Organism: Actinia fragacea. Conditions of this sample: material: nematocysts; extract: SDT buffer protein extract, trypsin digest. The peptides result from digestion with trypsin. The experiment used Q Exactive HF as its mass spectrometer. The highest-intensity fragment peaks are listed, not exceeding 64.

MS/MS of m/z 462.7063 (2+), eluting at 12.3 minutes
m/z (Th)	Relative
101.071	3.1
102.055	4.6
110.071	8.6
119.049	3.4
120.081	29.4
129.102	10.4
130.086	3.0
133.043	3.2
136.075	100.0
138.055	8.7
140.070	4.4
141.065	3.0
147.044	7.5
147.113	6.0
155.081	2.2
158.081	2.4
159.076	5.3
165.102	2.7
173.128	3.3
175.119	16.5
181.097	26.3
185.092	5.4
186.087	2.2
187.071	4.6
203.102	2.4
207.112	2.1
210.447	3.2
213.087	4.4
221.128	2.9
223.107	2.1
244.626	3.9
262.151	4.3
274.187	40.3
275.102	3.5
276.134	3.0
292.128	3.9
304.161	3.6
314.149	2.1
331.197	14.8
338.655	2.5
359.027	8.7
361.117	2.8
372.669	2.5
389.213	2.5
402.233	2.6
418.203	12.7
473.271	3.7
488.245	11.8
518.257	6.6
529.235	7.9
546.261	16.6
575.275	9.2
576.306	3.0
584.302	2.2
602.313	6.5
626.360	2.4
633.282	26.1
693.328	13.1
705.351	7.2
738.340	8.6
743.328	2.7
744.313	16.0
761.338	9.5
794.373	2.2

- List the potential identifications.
  YQDEDVR (99%)

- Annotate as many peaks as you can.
  immonium Q (101.07), immonium E (102.06), immonium Y (136.08), y1 (175.12), y2 (274.19), b2-NH3 (275.10), b2 (292.13), y3 (389.21), y4 (518.26), y5 (633.28), y6-H2O (743.33), y6-NH3 (744.31), y6 (761.34)
Probable co-eluting peptide: YC[Carbamidomethyl]EAAPSK, 2+, precursor 463.21. Ions: y1 (147.11), y3 (331.20), y4 (402.23), y5 (473.27), y6 (602.31)